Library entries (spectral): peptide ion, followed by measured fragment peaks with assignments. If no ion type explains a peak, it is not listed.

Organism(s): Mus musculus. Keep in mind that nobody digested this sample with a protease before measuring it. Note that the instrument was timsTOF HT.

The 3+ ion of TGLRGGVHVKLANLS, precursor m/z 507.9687
#1 {389.718, 97} b8^2+
#2 {467.277, 47} b5-18
#3 {499.295, 17} y5-18
#4 {503.303, 62} b10^2+
#5 {559.843, 18} b11^2+
#6 {595.365, 68} b12^2+
#7 {641.374, 28} b7
#8 {643.876, 43} b13-17^2+
#9 {652.387, 100} b13^2+
#10 {778.446, 16} b8
#11 {877.500, 16} b9
Probability correct: 0.99

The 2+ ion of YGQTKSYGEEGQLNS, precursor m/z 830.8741
#1 {203.067, 8} y2-17
#2 {220.091, 18} y2
#3 {299.170, 9} internal GQL
#4 {316.147, 24} y3-17
#5 {333.174, 18} y3
#6 {349.152, 16} b3
#7 {450.198, 19} b4
#8 {501.231, 17} y5-17
#9 {507.739, 8} b9^2+
#10 {518.260, 18} y5
#11 {572.256, 15} b10^2+
#12 {578.295, 28} b5
#13 {630.273, 13} y6-17
#14 {647.299, 16} y6
#15 {655.787, 34} b12-18^2+
#16 {664.792, 100} b12^2+
#17 {712.330, 14} b13-18^2+
#18 {712.823, 16} b13-17^2+
#19 {721.338, 60} b13^2+
#20 {749.351, 8} y14^2+
#21 {769.847, 13} b14-17^2+
#22 {778.360, 43} b14^2+
#23 {821.869, 31} p-18^2+
#24 {822.368, 52} p-17^2+
#25 {828.386, 46} b7
#26 {833.359, 10} y8
#27 {885.404, 8} b8
#28 {997.415, 9} b9-17
#29 {1014.460, 25} b9
#30 {1143.492, 11} b10
#31 {1328.570, 20} b12
#32 {1441.646, 10} b13
Probability correct: 0.99

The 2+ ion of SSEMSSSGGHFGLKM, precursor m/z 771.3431
#1 {278.151, 20} y2
#2 {286.102, 100} b3-18
#3 {304.112, 82} b3
#4 {435.155, 39} b4
#5 {448.255, 21} y4
#6 {522.189, 11} b5
#7 {554.259, 16} y11^2+
#8 {595.331, 20} y5
#9 {619.782, 35} y12^2+
#10 {675.293, 16} y13-18^2+
#11 {684.309, 28} y13^2+
#12 {696.811, 17} b14^2+
#13 {718.825, 8} y14-18^2+
#14 {727.828, 8} y14^2+
#15 {728.327, 12} y14^2+ iso1
#16 {732.382, 20} y6
#17 {762.335, 37} p-18^2+
#18 {762.823, 8} p-17^2+
#19 {846.431, 39} y8
#20 {933.459, 22} y9
#21 {1020.486, 21} y10
#22 {1089.507, 8} y11-18
#23 {1107.531, 24} y11
#24 {1238.569, 10} y12
#25 {1239.571, 10} y12 iso1
Probability correct: 0.99